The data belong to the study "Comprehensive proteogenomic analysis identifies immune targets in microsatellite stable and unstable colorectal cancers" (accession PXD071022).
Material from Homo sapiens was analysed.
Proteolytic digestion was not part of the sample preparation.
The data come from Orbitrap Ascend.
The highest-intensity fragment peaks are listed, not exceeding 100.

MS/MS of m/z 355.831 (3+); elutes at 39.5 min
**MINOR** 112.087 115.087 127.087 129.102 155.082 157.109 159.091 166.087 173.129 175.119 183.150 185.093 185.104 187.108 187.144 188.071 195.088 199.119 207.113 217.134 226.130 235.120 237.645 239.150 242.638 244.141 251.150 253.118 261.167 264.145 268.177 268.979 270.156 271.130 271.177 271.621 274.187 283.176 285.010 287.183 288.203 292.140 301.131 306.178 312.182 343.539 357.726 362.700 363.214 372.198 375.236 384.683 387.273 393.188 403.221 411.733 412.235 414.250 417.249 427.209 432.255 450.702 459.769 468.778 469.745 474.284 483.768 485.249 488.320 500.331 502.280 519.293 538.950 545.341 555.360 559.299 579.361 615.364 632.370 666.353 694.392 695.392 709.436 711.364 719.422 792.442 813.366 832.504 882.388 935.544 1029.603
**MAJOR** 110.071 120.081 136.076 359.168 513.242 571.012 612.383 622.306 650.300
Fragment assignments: y1 166.09; y2 253.12; b2 244.14; b3 359.17; b5 513.24; b6 650.30; b7 813.37; b8(2+) 450.70; b2-H2O 226.13; b8-H2O 882.39; a5 485.25; a6 622.31; int(PG-CO) 127.09; int(PG) 155.08; int(GH) 195.09; int(PGH) 292.14; int(HY) 301.13; Imm-H 110.07; Imm-R-NH3 112.09; Imm-F 120.08; Imm-Y 136.08
Hits: {"RSDPGHYSF": 0.99}
Mods: none
Molecular formula: C47H64N14O15
Monoisotopic mass: 1064.4676 Da
Matched intensity: 48%
Source protein: Proteasome subunit beta type-8 (PSMB8, P28062)
Protein positions: 27-35
Species: Homo sapiens
Observed mass: 1064.471 Da